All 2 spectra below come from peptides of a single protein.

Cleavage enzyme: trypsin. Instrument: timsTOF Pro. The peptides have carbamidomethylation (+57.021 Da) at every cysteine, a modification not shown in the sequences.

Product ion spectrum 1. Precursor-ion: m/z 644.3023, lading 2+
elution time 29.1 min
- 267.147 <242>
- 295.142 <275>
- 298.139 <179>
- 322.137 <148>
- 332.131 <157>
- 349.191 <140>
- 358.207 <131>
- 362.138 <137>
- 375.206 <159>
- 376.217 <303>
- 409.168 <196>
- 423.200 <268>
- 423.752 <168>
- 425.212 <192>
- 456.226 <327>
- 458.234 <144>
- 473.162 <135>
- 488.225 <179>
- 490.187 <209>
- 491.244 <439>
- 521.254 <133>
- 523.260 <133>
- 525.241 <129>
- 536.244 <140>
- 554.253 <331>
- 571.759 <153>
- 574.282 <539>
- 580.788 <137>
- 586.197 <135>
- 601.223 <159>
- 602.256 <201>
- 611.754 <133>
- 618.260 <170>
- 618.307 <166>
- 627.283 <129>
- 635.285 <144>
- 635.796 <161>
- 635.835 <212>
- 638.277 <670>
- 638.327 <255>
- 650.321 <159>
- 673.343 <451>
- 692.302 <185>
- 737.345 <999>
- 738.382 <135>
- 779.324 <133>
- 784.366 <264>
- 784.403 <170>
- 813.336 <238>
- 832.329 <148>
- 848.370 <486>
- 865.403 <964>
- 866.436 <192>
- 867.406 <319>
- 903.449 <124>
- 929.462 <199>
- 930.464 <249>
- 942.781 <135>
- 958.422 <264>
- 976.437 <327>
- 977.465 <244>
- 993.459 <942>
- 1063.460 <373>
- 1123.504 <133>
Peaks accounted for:
267.147 a2
295.142 b2
358.207 y3-H2O
362.138 int VM(+15.99)D
376.217 y3
423.200 b3
488.225 y8-H2O++
491.244 y4
574.282 y5-CH4SO
638.277 y5
650.321 b5
673.343 y6-CH4SO
737.345 y6
848.370 y7-NH3
865.403 y7
929.462 y8-CH4SO
976.437 y8-NH3
993.459 y8
1123.504 y9-NH3
Rank 1: FFQQVM(+15.99)DQTK
Estimated confidence: very high
Other candidates: nothing close

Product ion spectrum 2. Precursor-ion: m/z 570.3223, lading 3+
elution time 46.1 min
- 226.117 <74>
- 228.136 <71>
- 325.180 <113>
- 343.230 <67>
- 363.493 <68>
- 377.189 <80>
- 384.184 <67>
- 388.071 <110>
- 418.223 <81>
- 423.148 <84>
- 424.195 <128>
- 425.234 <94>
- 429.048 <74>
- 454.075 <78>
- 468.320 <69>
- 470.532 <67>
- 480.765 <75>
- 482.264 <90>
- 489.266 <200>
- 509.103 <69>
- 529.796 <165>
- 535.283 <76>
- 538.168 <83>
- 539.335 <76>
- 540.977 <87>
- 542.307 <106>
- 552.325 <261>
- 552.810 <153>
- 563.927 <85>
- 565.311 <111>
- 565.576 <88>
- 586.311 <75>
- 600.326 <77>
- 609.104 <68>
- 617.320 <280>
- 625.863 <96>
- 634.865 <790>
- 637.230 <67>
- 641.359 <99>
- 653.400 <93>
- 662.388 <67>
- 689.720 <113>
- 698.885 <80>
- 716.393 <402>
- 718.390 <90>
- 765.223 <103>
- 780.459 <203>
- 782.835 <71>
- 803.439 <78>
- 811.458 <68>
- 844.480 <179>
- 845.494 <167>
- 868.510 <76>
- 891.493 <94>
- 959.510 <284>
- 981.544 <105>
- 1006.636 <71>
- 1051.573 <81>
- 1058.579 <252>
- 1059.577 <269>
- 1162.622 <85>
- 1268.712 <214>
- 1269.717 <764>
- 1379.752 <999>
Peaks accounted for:
226.117 int QP
418.223 y4
425.234 int PLVD
489.266 y5
529.796 y10++
617.320 y6
625.863 y12-H2O++
634.865 y12++
698.885 y13++
716.393 y7
844.480 y8
959.510 y9
1058.579 y10
1059.577 y10 M+1
1268.712 y12
1379.752 y13-NH3
Rank 1: AQIQPLVDKVQAEAAK
Estimated confidence: very high
Other candidates: nothing close

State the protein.
Antifreeze protein type IV (LOC116036105, A0A8C9YIJ4, Sander lucioperca).

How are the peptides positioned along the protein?
AQIQPLVDKVQAEAAK (125-140), FFQQVMDQTK (188-197).

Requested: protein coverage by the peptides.
13% of the protein: 26 of 203 residues.